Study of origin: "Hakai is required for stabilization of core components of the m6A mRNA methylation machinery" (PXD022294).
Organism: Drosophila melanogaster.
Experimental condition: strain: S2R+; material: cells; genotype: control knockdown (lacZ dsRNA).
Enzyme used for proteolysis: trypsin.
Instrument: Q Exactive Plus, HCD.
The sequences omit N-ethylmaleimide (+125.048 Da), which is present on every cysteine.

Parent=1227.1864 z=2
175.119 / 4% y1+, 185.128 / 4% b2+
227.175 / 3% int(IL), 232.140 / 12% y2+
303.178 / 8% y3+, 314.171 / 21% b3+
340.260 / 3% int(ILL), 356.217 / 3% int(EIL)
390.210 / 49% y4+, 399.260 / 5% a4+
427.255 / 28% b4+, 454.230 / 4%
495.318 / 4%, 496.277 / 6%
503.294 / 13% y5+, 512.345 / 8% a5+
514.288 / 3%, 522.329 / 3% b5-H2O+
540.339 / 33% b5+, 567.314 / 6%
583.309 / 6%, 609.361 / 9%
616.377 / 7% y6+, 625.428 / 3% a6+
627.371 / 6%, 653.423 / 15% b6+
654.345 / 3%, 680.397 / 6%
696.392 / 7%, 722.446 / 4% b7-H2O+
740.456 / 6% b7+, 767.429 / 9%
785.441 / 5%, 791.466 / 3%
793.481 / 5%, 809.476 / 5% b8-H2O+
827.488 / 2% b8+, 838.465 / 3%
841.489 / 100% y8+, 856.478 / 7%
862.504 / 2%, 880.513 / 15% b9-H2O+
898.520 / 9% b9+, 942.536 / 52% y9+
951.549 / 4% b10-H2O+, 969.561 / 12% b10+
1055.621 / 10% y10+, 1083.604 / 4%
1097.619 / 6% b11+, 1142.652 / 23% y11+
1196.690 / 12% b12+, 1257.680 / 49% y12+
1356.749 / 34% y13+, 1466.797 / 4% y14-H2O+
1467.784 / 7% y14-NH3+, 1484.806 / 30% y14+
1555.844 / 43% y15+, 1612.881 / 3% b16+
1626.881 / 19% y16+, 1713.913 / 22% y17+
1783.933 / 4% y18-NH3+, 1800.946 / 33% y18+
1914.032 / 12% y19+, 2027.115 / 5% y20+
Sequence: IAEILLSSAAQVDSLTPQLISAGR, 99%
Modifications: none; Elemental formula: C107H185N29O36; Mass error: +1.9 ppm; Explained intensity: 88%; Cleavages seen: 21 of 23; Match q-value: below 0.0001; Protein match: Vinculin (Vinc, O46037); Organism: Drosophila melanogaster; Observed mass: 2452.358 Da